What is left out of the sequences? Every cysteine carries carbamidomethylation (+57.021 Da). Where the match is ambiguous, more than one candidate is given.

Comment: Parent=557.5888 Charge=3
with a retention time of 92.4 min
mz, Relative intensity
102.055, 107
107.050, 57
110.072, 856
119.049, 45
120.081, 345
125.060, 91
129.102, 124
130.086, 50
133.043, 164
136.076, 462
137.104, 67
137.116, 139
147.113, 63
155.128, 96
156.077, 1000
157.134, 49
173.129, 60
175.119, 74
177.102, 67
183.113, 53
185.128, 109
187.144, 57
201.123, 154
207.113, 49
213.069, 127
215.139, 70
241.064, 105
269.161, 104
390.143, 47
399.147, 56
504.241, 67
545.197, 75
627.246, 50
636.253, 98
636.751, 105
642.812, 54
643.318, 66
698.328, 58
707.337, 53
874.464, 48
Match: CPESGEHYEVTLLH
Confidence: probable
Formula: C72H107N19O25S; Calculated mass: 1669.7406 Da; Precursor mass error: +2.4 ppm; Share of listed intensity explained: 69%; Protein's organism: Homo sapiens; Measured neutral mass: 1669.745 Da; Residues the ladder does not order: S4-H7, Y8-E9, V10-L12
Fragment assignments:
* 156.077 = y1+
* 110.072 = imm. H
* 136.076 = imm. Y
* 133.043 = a1+
* 201.123 = int VT
* 102.055 = imm. E
* 636.751 = b11-H2O++ M+1
* 269.161 = y2+
* 636.253 = b11-H2O++
* 545.197 = b9++
* 215.139 = int TL
* 504.241 = y13+++
* 643.318 = y11++ M+1
* 173.129 = int VT-CO
* 698.328 = y12-H2O++
* 187.144 = int TL-CO
* 399.147 = b7++
* 642.812 = y11++
* 707.337 = y12++
* 183.113 = int VT-H2O
* 874.464 = y7+
* 390.143 = b7-H2O++

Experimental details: Taxonomy: Homo sapiens. The technique used to fragment the peptides was HCD.